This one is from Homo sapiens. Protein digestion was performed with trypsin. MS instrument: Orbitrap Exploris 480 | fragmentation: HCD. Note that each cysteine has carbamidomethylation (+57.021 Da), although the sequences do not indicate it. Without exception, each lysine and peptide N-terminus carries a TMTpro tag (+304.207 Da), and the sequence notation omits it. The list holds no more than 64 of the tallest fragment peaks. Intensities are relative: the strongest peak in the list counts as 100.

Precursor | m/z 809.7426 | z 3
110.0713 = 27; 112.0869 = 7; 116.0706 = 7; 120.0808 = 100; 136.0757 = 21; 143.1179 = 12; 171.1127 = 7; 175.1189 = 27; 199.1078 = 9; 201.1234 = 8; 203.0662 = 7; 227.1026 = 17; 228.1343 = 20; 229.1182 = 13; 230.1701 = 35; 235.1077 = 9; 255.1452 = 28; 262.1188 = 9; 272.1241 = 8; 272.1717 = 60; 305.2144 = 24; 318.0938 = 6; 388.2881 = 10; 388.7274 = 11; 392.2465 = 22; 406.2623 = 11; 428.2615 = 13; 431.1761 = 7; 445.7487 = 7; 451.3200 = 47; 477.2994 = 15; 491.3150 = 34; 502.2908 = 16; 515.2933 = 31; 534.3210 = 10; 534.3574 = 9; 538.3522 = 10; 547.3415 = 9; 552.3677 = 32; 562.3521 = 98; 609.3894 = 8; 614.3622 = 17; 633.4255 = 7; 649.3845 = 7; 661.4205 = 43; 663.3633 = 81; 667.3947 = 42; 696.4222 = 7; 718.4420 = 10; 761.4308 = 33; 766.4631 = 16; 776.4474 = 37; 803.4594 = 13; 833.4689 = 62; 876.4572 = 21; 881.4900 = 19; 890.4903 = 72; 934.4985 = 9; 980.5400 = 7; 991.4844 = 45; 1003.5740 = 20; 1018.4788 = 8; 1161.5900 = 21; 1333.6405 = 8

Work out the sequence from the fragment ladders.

Precursor m/z 809.7426, charge 3+, neutral mass 2426.206 Da.

y ladder (C-terminus first), start = water + proton (19.018):
y1 175.1189: +156.1011 = R
y2 272.1717: +97.0528 = P
y? 428.2615: +156.0898 = a gap that fits R, or G + V (order open)
y? 515.2933: +87.0318 = S
y? 614.3622: +99.0689 = V
y? 761.4308: +147.0686 = F
y? 876.4572: +115.0264 = D
y? 991.4844: +115.0272 = D
y? 1161.5900: +170.1056 = a gap that fits A + V, or G + L/I (order open)
y? 1333.6405: +172.0505 = a gap that fits D + G (order open)
Last y -> MH+ (whole peptide): 1093.57 = a gap of unknown composition

The b series is read from the N-terminus and starts from a proton (1.007):
b1 392.2465: +391.2392 = S with the terminal +304.21
b2 491.3150: +99.0685 = V
b3 562.3521: +71.0371 = A
b4 661.4205: +99.0684 = V
b5 718.4420: +57.0215 = G
b6 833.4689: +115.0269 = D
b7 980.5400: +147.0711 = F

Across the two ladders, b 980.5400 to the complement of y 1333.6405: 114.04 = N

Together the steps give SVAVGDFN[gap 172.0505][gap 170.1056]DDFVS[gap 156.0898]PR, with each open stretch written as its mass.

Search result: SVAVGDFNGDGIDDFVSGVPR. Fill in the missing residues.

The gap of 172.0505 is GD, calculated 172.048.
The gap of 170.1056 is GI, calculated 170.106.
The gap of 156.0898 is GV, calculated 156.090.
The whole peptide comes to 2426.204 Da, against 2426.206 measured.

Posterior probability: 99%
What each peak is: y1 175.1189, y2 272.1717, y4 428.2615, y5 515.2933, y6 614.3622, y7 761.4308, y8 876.4572, y9 991.4844, y11 1161.5900, y13 1333.6405, b1 392.2465, b2 491.3150, b3 562.3521, b4 661.4205, b5 718.4420, b6 833.4689, b7 980.5400, y2-NH3 255.1452, a3 534.3574, a4 633.4255, int VA-CO 143.1179, int VA 171.1127, int ID-CO 201.1234, int AVG 228.1343, int ID 229.1182, int FN 262.1188, int VGD 272.1241, immonium R-NH3 112.0869, immonium F 120.0808, whole tag 305.2144